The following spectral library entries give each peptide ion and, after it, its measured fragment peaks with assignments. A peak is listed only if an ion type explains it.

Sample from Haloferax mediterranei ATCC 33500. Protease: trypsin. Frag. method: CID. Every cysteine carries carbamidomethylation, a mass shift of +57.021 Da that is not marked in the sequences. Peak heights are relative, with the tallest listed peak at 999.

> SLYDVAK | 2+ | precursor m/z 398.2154
60.044 (54) "a1",
86.096 (89) "Imm-L/I",
136.077 (69) "Imm-Y",
147.111 (35) "y1",
173.128 (965) "a2",
201.123 (420) "b2",
218.149 (37) "y2",
298.158 (27) "y5++",
317.218 (59) "y3",
364.187 (26) "b3",
432.244 (46) "y4",
595.306 (999) "y5",
708.391 (55) "y6"
Est. probability: 0.99

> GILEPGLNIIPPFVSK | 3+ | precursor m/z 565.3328
86.096 (999) "Imm-L/I",
143.116 (291) "a2",
171.114 (67) "b2",
245.127 (40) "internal PF",
333.209 (56) "y3",
337.691 (138) "y6++",
382.206 (59) "internal PGLN",
413.237 (98) "b4",
495.285 (78) "internal PGLNI",
577.329 (38) "y5",
608.367 (45) "internal PGLNII",
641.369 (68) "y12++",
656.364 (32) "y6-H2O",
674.381 (495) "y6",
705.892 (60) "y13++",
787.476 (72) "y7",
794.433 (104) "b8",
907.515 (113) "b9"
Est. probability: 0.99

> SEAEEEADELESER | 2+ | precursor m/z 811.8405
102.054 (93) "Imm-E",
175.116 (153) "y1",
189.086 (297) "a2",
201.086 (323) "internal EA",
217.082 (999) "b2",
259.091 (167) "internal EE",
270.103 (81) "b3-H2O",
288.118 (470) "b3",
304.161 (115) "y2",
312.118 (114) "internal EAE-H2O",
330.128 (278) "internal EAE",
389.167 (169) "a4",
391.193 (684) "y3",
399.151 (201) "b4-H2O",
417.162 (430) "b4",
459.174 (102) "internal EAEE",
520.237 (396) "y4",
546.203 (400) "b5",
633.317 (302) "y5",
657.239 (160) "b6-H2O",
675.249 (210) "b6",
694.790 (169) "y12-H2O++",
703.798 (215) "y12++",
728.269 (99) "b7-H2O",
746.284 (203) "b7",
762.359 (190) "y6",
802.834 (135) "precursor-H2O++",
803.327 (164) "precursor-NH3++",
861.317 (89) "b8",
877.387 (523) "y7",
948.427 (676) "y8",
990.351 (105) "b9",
1077.472 (408) "y9",
1103.439 (74) "b10",
1206.515 (344) "y10",
1232.490 (82) "b11",
1335.556 (121) "y11",
1406.589 (112) "y12"
Est. probability: 0.99

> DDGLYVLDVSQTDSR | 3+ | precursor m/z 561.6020
72.080 (999) "Imm-V",
86.095 (936) "Imm-L/I",
136.076 (288) "Imm-Y",
231.062 (178) "b2",
262.146 (220) "y2",
263.138 (257) "internal YV",
288.079 (583) "b3",
303.647 (240) "y5++",
347.163 (160) "y6++",
401.160 (149) "b4",
478.225 (226) "y4",
546.215 (144) "b5-H2O",
564.230 (230) "b5",
606.283 (408) "y5",
663.298 (166) "b6",
693.307 (348) "y6",
792.381 (205) "y7",
907.418 (217) "y8"
Est. probability: 0.99